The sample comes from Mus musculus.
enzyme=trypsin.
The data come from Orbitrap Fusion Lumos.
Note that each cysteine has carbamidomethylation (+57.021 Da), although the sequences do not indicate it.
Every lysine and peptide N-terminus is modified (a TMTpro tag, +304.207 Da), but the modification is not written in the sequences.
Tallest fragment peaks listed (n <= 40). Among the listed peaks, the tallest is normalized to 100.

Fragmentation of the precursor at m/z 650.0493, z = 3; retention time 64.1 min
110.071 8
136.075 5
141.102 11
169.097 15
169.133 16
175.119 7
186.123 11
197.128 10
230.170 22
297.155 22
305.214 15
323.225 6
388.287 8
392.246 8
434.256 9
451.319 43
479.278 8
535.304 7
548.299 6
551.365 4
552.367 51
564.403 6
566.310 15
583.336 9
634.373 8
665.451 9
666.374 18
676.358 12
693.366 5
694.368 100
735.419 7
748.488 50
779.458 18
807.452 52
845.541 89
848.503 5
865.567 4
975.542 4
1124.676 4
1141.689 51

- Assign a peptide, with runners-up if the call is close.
  1. SSSQIPAQPPVTK: very strong

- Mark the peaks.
  694.37 [b4]; 845.54 [y5]; 807.45 [b5]; 552.37 [y2]; 1141.69 [y8]; 748.49 [y4]; 451.32 [y1]; 297.16 [internal PAQ]; 666.37 [a4]; 779.46 [a5]; 169.13 [internal PV-CO]; 305.21 [intact tag]; 566.31 [b3]; 169.10 [internal PA]; 676.36 [b4-H2O]; 141.10 [internal PA-CO]; 197.13 [internal PV]; 479.28 [b2]; 392.25 [b1]; 548.30 [b3-H2O]; 975.54 [b7]

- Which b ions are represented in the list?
  b1, b2, b3, b4, b5 and b7.

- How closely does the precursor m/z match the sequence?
  The m/z should be 650.0502 in theory, so the error is -1.3 ppm.

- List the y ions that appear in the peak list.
  y1, y2, y4, y5 and y8.

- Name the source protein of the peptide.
  Protein PRRC2C (Prrc2c, Q3TLH4), residues 376 to 388.